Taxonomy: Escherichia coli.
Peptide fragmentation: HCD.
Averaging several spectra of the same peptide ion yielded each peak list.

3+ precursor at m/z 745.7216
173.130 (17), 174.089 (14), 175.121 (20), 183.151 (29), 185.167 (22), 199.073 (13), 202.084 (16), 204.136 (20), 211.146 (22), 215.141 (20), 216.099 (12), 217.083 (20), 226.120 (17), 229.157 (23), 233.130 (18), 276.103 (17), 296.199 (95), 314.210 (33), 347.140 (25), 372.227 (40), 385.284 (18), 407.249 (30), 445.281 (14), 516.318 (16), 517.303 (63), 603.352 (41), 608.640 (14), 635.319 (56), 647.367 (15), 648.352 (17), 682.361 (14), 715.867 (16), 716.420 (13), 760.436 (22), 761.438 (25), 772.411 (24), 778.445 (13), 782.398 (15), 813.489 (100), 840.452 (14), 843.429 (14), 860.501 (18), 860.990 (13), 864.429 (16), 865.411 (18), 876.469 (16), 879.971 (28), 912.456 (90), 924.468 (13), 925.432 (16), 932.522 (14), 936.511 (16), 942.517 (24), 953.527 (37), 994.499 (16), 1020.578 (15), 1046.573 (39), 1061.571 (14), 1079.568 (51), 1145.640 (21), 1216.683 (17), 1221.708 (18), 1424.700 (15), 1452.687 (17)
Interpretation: NSQGESALN(deam)LSLFLKDPATTK
Confidence in the match: 90%
Alternative assignments: -
Modified residues: deamidation on N9
Elemental formula: C97H159N25O35
Species: Escherichia coli
Peak identities:
174.089: a2
202.084: b2
517.303: y5
716.420: y13-NH3++
760.436: y7
860.501: y16++
860.990: y16++ M+1
953.527: y18++
994.499: b19++
1020.578: y9